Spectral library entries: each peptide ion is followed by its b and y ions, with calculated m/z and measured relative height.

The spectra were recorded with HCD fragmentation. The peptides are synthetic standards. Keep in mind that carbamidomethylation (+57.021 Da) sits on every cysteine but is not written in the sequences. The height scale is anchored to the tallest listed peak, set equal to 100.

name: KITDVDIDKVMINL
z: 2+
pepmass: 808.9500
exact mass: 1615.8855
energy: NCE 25
mass/charge | Int. (%) | Ion
---: | ---: | ---:
132.102 | 3 | y1
242.186 | 24 | b2
246.145 | 64 | y2
343.234 | 14 | b3
359.229 | 26 | y3
458.261 | 34 | b4
490.269 | 23 | y4
557.329 | 53 | b5
564.319 | 16 | b10^2
629.839 | 42 | b11^2
686.381 | 100 | b12^2
688.361 | 5 | y12^2
717.433 | 16 | y6
743.403 | 84 | b13^2
785.440 | 38 | b7
832.460 | 20 | y7
900.467 | 24 | b8
945.544 | 20 | y8
1028.562 | 16 | b9
1060.571 | 35 | y9
1127.631 | 24 | b10
1159.639 | 16 | y10
1258.671 | 25 | b11
1274.666 | 7 | y11
1371.755 | 27 | b12
1375.714 | 28 | y12

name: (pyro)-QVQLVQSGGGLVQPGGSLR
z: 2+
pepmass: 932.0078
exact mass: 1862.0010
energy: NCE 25
mass/charge | Int. (%) | Ion
---: | ---: | ---:
175.119 | 7 | y1
288.203 | 3 | y2
339.166 | 34 | b3
375.235 | 2 | y3
432.257 | 3 | y4
452.250 | 60 | b4
489.278 | 2 | y5
551.319 | 57 | b5
586.331 | 100 | y6
656.852 | 5 | y14^2
679.377 | 6 | b6
706.386 | 5 | y15^2
714.389 | 46 | y7
766.409 | 13 | b7
813.458 | 19 | y8
880.452 | 5 | b9
937.474 | 17 | b10
983.563 | 6 | y10
1040.585 | 9 | y11
1050.558 | 14 | b11
1097.606 | 18 | y12
1149.626 | 9 | b12
1184.638 | 25 | y13
1312.697 | 30 | y14
1411.765 | 5 | y15

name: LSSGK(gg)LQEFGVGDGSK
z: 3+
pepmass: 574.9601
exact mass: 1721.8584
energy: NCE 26
mass/charge | Int. (%) | Ion
---: | ---: | ---:
147.113 | 5 | y1
201.123 | 36 | b2
234.145 | 3 | y2
281.645 | 2 | y6^2
291.166 | 14 | y3
350.703 | 3 | b6^2
383.690 | 14 | y8^2
406.193 | 10 | y4
414.732 | 6 | b7^2
463.215 | 64 | y5
479.254 | 10 | b8^2
512.241 | 5 | y10^2
552.788 | 5 | b9^2
562.283 | 23 | y6
568.783 | 4 | y11^2
581.299 | 4 | b10^2
587.315 | 14 | b5
619.305 | 100 | y7
630.833 | 1 | b11^2
689.852 | 8 | y12^2
700.399 | 11 | b6
718.362 | 13 | y13^2
761.878 | 59 | y14^2
766.373 | 48 | y8
788.884 | 2 | b15^2
805.394 | 46 | y15^2
828.457 | 10 | b7
895.416 | 31 | y9
957.500 | 16 | b8
1023.474 | 9 | y10
1104.568 | 2 | b9
1136.558 | 8 | y11
1161.590 | 3 | b10

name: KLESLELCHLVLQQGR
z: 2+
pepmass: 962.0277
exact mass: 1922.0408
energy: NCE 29
mass/charge | Int. (%) | Ion
---: | ---: | ---:
175.119 | 18 | y1
232.140 | 19 | y2
242.186 | 6 | b2
360.199 | 25 | y3
371.229 | 22 | b3
458.261 | 9 | b4
488.258 | 42 | y4
571.345 | 25 | b5
601.342 | 70 | y5
612.326 | 9 | b10^2
676.859 | 5 | y11^2
700.410 | 84 | y6
733.401 | 8 | y12^2
776.917 | 36 | y13^2
813.494 | 75 | y7
841.438 | 72 | y14^2
897.980 | 54 | y15^2
950.553 | 69 | y8
973.502 | 22 | b8
1110.584 | 100 | y9
1223.668 | 74 | y10
1322.714 | 24 | b11
1352.710 | 33 | y11
1435.798 | 9 | b12
1465.794 | 8 | y12
1552.826 | 5 | y13

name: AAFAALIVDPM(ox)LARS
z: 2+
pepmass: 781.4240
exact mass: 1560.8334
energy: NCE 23
mass/charge | Int. (%) | Ion
---: | ---: | ---:
262.151 | 8 | y2
290.150 | 20 | b3
333.188 | 10 | y3
361.187 | 27 | b4
432.224 | 56 | b5
446.272 | 4 | y4
545.308 | 100 | b6
565.816 | 1 | y10^2
601.334 | 1 | y11^2
636.853 | 2 | y12^2
658.392 | 60 | b7
690.360 | 50 | y6
710.387 | 4 | y13^2
728.903 | 2 | b14^2
757.461 | 23 | b8
805.387 | 54 | y7
872.488 | 6 | b9
904.456 | 89 | y8
1017.540 | 55 | y9
1130.624 | 27 | y10
1201.661 | 13 | y11
1272.698 | 3 | y12
1300.697 | 1 | b13

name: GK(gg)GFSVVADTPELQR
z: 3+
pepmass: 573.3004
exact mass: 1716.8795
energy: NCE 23
mass/charge | Int. (%) | Ion
---: | ---: | ---:
175.119 | 3 | y1
300.167 | 6 | b2
303.178 | 3 | y2
321.682 | 45 | y5^2
345.682 | 4 | b6^2
357.188 | 1 | b3
372.206 | 14 | y6^2
395.216 | 17 | b7^2
416.262 | 4 | y3
429.719 | 2 | y7^2
430.735 | 10 | b8^2
465.238 | 5 | y8^2
488.248 | 10 | b9^2
504.257 | 5 | b4
514.772 | 8 | y9^2
538.772 | 34 | b10^2
545.304 | 6 | y4
564.306 | 2 | y10^2
591.289 | 5 | b5
642.357 | 100 | y5
681.357 | 1 | y12^2
690.357 | 51 | b6
743.405 | 19 | y6
772.391 | 1 | b14^2
789.425 | 26 | b7
858.432 | 36 | y7
860.462 | 9 | b8
929.469 | 27 | y8
975.489 | 9 | b9
1028.537 | 3 | y9
1076.537 | 9 | b10

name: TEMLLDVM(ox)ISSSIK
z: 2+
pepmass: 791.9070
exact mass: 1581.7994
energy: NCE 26
mass/charge | Int. (%) | Ion
---: | ---: | ---:
147.113 | 12 | y1
231.098 | 58 | b2
260.197 | 9 | y2
347.229 | 7 | y3
362.138 | 61 | b3
434.261 | 12 | y4
475.222 | 38 | b4
521.293 | 17 | y5
554.800 | 6 | y10^2
588.306 | 14 | b5
611.342 | 2 | y11^2
634.377 | 8 | y6
676.862 | 11 | y12^2
703.333 | 6 | b6
781.412 | 30 | y7
802.401 | 2 | b7
880.481 | 25 | y8
995.508 | 100 | y9
1108.592 | 82 | y10
1221.676 | 27 | y11
1352.716 | 17 | y12

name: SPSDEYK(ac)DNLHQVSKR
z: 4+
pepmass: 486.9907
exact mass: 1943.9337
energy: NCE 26
mass/charge | Int. (%) | Ion
---: | ---: | ---:
175.119 | 3 | y1
185.092 | 10 | b2
272.124 | 1 | b3
309.190 | 2 | y5^2
327.858 | 2 | y8^3
366.200 | 2 | y9^3
377.720 | 13 | y6^2
387.151 | 6 | b4
390.246 | 4 | y3
422.902 | 10 | y10^3
425.185 | 2 | b7^2
434.262 | 8 | y7^2
477.256 | 12 | y11^3
489.314 | 4 | y4
491.283 | 20 | y8^2
516.194 | 18 | b5
520.271 | 1 | y12^3
548.797 | 100 | y9^2
558.613 | 3 | y13^3
587.624 | 8 | y14^3
617.373 | 8 | y5
619.974 | 8 | y15^3
633.849 | 44 | y10^2
679.257 | 9 | b6
715.381 | 13 | y11^2
754.432 | 5 | y6
779.902 | 6 | y12^2
837.416 | 2 | y13^2
880.932 | 2 | y14^2

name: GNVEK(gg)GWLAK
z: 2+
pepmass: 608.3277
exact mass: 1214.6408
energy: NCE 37
mass/charge | Int. (%) | Ion
---: | ---: | ---:
147.113 | 41 | y1
172.072 | 100 | b2
218.150 | 56 | y2
271.140 | 22 | b3
331.234 | 30 | y3
400.183 | 5 | b4
408.740 | 3 | y6^2
473.261 | 2 | y7^2
517.313 | 15 | y4
522.795 | 3 | y8^2
574.335 | 66 | y5
579.817 | 2 | y9^2
642.321 | 4 | b5
699.342 | 2 | b6
816.473 | 40 | y6
885.421 | 3 | b7
945.515 | 47 | y7
998.505 | 2 | b8
1044.584 | 15 | y8